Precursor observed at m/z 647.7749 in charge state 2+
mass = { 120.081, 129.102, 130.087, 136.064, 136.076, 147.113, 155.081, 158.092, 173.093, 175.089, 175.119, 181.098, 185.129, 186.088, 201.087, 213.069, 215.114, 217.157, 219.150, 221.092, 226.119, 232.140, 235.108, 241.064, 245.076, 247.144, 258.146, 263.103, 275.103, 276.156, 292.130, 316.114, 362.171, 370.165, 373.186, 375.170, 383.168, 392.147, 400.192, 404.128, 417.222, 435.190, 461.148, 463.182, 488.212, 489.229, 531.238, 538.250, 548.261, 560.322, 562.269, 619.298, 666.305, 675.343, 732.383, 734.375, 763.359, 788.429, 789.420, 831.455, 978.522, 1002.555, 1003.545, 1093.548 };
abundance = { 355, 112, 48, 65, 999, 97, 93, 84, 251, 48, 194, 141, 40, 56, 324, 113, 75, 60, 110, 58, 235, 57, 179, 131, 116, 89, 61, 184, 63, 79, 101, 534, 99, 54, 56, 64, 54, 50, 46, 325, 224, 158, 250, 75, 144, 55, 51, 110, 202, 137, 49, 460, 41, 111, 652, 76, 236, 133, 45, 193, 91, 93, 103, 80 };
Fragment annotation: immonium F at 120.081, y1-H2O at 129.102, y1-NH3 at 130.087, immonium Y at 136.076, y1 at 147.113, a2 at 213.069, internal-GAP at 226.119, b2 at 241.064, y2-H2O at 258.146, y2 at 276.156, internal-YGA at 292.130, internal-PQF at 373.186, internal-FDE at 392.147, b3 at 404.128, b4 at 461.148, internal-PQFD at 488.212, y4 at 538.250, y5 at 666.305, y6 at 763.359
Assignment: C(pyrocam)PYGAPQFDEK
Certainty: 75%

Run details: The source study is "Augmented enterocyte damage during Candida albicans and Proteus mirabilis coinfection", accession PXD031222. The study covers Candida albicans and Proteus mirabilis HI4320. Recorded for this sample: strain: HI4320; medium: KBM cell culture medium; treatment: none (unconditioned medium); time: 5 h. Enzyme used for proteolysis: trypsin. Mass spectrometer: Q Exactive HF.